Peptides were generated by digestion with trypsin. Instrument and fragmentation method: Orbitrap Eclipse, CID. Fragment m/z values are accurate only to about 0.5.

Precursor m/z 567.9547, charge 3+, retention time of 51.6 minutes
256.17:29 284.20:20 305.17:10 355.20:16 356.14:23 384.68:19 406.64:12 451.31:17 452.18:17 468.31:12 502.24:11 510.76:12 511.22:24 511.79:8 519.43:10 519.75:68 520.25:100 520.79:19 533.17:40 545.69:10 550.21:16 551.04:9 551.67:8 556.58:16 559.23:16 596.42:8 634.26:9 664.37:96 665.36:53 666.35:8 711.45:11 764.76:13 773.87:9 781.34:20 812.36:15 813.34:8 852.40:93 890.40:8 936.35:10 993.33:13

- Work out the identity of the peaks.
  468.31 is y4+; 596.42 is y5+; 711.45 is y6+; 356.14 is y6++; 812.36 is y7+; 406.64 is y7++; 520.25 is y9++; 664.37 is b3+; 890.40 is b5+; 764.76 is b11++; 451.31 is y4-NH3+; 665.36 is b3+ isotope; 813.34 is y7+ isotope

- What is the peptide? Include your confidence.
  [+304.2071]-FPDPETDQGVHR
Probability: 99%

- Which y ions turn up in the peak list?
  y4, y5, y6, y7 and y9.

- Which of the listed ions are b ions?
  b3, b5 and b11.